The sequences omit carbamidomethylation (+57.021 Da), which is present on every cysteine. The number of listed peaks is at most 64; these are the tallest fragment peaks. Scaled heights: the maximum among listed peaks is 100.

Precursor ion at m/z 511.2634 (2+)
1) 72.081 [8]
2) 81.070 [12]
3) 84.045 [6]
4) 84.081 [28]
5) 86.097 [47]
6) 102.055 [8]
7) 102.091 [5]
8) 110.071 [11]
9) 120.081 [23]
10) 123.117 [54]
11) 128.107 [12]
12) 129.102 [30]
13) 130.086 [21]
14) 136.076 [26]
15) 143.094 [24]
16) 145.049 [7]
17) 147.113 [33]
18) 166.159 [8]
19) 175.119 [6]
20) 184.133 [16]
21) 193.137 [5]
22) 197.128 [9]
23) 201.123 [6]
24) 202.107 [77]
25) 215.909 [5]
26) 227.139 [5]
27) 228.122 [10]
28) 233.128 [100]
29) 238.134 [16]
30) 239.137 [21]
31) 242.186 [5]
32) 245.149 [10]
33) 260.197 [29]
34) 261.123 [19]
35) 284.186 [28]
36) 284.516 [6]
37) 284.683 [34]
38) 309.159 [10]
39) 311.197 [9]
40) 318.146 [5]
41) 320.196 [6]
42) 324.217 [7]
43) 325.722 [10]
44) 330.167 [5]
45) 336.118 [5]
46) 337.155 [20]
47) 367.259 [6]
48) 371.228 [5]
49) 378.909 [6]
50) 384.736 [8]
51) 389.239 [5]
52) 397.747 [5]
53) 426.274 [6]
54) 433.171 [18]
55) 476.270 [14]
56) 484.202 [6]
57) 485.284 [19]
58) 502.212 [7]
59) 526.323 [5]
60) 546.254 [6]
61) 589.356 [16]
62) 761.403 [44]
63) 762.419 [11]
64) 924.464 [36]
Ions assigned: y1 +K (147.113); y2 +L (260.197); y3 +E (389.239); y4 +S (476.270); y5 +I (589.356); y7 +GD (761.403); y8 +Y (924.464); b2 +PY (261.123); b3 +G (318.146); b4 +D (433.171); b5 +I (546.254); y1-H2O (129.102); y1-NH3 (130.086); y2-H2O (242.186); y3-H2O (371.228); a2 (233.128); internal ISE (330.167); internal YGD (336.118); E-H2O immonium (84.045); K-NH3 immonium (84.081); L/I immonium (86.097); E immonium (102.055); Y immonium (136.076)
Candidate: PYGDISELK - high
Modified residues: none | Elemental formula: C46H72N10O16 | Calculated mass: 1020.5128 Da | Explained intensity: 48% | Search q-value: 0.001 | Source protein: N-acetylgalactosaminyltransferase 7 (Galnt7, Q80VA0) | Protein positions: 491-499 | Organism: Mus musculus | Measured neutral mass: 1020.512 Da | Peptide ends: one end was not made by the enzyme | Order taken from the database: none

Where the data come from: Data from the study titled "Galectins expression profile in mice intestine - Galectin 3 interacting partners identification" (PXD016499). The sample derives from Mus musculus. Conditions of this sample: strain: C57BL/6; material: jejunum enterocytes. Proteolytic enzyme: trypsin. Fragmentation was carried out by HCD.